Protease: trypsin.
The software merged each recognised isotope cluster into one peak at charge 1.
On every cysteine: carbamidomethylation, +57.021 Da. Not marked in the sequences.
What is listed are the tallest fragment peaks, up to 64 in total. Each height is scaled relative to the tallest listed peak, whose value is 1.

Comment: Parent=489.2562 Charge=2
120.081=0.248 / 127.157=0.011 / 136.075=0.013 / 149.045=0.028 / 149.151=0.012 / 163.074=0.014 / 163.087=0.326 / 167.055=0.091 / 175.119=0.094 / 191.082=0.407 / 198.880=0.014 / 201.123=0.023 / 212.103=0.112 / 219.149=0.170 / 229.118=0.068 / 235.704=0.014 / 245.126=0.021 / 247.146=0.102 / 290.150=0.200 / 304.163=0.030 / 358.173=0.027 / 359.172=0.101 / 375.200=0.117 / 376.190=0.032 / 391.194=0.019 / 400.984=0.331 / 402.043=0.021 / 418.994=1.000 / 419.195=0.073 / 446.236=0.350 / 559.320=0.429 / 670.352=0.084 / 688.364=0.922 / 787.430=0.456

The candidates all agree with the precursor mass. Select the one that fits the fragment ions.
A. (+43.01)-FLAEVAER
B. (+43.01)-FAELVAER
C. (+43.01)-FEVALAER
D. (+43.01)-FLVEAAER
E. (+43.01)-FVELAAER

Candidate E. Matched ions (b and y): 5 for A, 5 for B, 7 for C, 6 for D and 10 for E.

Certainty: high
Assigned peaks:
- 120.081: Imm-F
- 163.087: a1
- 175.119: y1
- 191.082: b1
- 201.123: int. VE-CO
- 229.118: int. VE
- 290.150: b2
- 304.163: y2
- 358.173: y3-NH3
- 375.200: y3
- 391.194: a3
- 419.195: b3
- 446.236: y4
- 559.320: y5
- 670.352: y6-H2O
- 688.364: y6
- 787.430: y7